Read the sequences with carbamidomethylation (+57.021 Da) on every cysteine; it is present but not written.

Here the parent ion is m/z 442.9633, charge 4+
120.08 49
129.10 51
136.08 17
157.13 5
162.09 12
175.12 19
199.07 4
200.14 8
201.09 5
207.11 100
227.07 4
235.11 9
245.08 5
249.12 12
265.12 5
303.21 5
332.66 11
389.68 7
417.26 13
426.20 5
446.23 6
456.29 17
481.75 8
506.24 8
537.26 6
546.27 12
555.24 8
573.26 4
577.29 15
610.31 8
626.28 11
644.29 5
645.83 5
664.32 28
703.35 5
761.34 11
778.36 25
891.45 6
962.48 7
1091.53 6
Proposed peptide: SFEDAKEALNSCNKR
Reliability: 99%
Runners-up: none
Formula: C72H117N23O27S | Error: +1.7 ppm | Explained intensity: 70% | Bonds covered: 13 of 14 | Protein match: Nucleolin (NCL, P19338) | Residues: 532-546 | Taxon: Homo sapiens | Measured neutral mass: 1767.824 Da
Fragment annotation:
mz,ion
207.11,a2
120.08,F immonium
664.32,y5
778.36,y6
175.12,y1
577.29,y4
417.26,y3
546.27,y9++
761.34,y6-NH3
332.66,y5++
235.11,b2
610.31,y10++
481.75,y8++
200.14,int AK
389.68,y6++
962.48,y8
537.26,y9-H2O++
891.45,y7
446.23,y7++
1091.53,y9
645.83,y11++
245.08,int ED
303.21,y2
201.09,int EA
703.35,y12++
227.07,int ED-H2O

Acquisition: Sampled organism(s): Homo sapiens. The sample: clinical group: histologically normal; time: fetal; material: liver; extract: basic reversed-phase peptide fractionation; method: basic reversed-phase fractionation, LTQ Orbitrap Elite; fraction: 27. Which fragmentation method? HCD.